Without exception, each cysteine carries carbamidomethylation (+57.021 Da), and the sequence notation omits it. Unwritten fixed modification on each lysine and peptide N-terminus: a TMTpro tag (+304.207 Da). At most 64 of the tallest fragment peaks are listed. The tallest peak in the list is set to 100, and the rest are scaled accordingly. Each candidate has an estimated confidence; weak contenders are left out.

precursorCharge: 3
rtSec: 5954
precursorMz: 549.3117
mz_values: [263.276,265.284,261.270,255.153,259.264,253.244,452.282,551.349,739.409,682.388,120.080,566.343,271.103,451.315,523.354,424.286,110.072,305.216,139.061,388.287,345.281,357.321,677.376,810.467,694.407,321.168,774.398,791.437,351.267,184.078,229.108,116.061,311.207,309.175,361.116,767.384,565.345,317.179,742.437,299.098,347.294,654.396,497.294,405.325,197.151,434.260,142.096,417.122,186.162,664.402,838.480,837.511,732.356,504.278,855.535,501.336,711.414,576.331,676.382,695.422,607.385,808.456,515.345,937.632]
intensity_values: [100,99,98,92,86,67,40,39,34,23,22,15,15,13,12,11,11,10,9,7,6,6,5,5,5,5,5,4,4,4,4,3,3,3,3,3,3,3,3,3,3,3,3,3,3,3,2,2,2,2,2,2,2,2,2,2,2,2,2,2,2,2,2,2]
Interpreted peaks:
| m/z | ion |
|---|---|
| 452.28 | b1 |
| 551.35 | b2 |
| 739.41 | b4 |
| 682.39 | b3 |
| 120.08 | imm. F |
| 566.34 | y2 |
| 451.32 | y1 |
| 523.35 | a2 |
| 424.29 | a1 |
| 305.22 | tag ion |
| 677.38 | y3-NH3 |
| 694.41 | y3 |
| 654.40 | a3 |
| 838.48 | b5 |
| 711.41 | a4 |
| 676.38 | y3-H2O |
| 808.46 | y4 |
Suggested sequence: FVMGVNQDK
Match confidence: high
Modifications: only the fixed ones
Elemental formula: C61[13C]14H122N14[15N]4O20S
Monoisotopic mass: 1644.9155 Da
Peptide ends: one end was not made by the enzyme
Order taken from the database: none

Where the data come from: The sample is from Cricetulus griseus. Recorded for this sample: run type: fraction series; strain: CHO-K1 GS; material: cells; extract: tryptic peptides, high pH reversed-phase fraction; fraction: fraction 3. Proteins were subjected to digestion with trypsin. Recorded on timsTOF Pro.